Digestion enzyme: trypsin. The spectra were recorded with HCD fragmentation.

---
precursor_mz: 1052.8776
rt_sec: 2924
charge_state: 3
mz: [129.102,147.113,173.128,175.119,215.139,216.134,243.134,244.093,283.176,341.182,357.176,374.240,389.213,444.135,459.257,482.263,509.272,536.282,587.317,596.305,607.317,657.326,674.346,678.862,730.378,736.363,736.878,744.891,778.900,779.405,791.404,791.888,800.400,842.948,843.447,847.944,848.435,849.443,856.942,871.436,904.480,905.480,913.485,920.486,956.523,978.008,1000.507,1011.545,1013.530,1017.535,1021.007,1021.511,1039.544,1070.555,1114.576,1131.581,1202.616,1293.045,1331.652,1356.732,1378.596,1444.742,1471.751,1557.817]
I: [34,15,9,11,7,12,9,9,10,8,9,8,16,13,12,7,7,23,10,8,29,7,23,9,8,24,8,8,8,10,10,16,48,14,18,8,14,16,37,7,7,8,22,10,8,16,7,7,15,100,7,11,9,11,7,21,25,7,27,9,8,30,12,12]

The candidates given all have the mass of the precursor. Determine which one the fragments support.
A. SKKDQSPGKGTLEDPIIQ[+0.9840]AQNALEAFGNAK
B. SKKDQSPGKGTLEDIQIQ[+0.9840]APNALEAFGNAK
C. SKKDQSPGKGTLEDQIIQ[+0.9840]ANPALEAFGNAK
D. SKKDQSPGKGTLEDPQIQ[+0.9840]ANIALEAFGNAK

Answer: C
b and y ions that find a matching peak: 18 for A, 25 for B, 30 for C and 19 for D.

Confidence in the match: firm
Annotated peaks:
1017.54: y10
800.40: b15++
856.94: b16++
129.10: y1-H2O
1444.74: y14
607.32: y6
1331.65: y13
1202.62: y12
736.36: y7
536.28: y5
674.35: b6
913.49: b17++
1131.58: y11
843.45: y16++
389.21: y4
978.01: b18++
849.44: y8
791.89: b15-NH3++
1013.53: b10
147.11: y1
848.44: b16-NH3++
1557.82: y15
1471.75: b14
216.13: b2
459.26: b4
1070.56: b20++
791.40: b15-H2O++
920.49: y9
283.18: internal PGK
779.41: y15++
587.32: b5
243.13: internal LE
357.18: internal DQI
678.86: b13++
244.09: internal DQ
956.52: b9
847.94: b16-H2O++
215.14: internal TL
904.48: b17-H2O++
657.33: b6-NH3
482.26: internal PALEA
1000.51: y10-NH3
1114.58: b11
509.27: y10++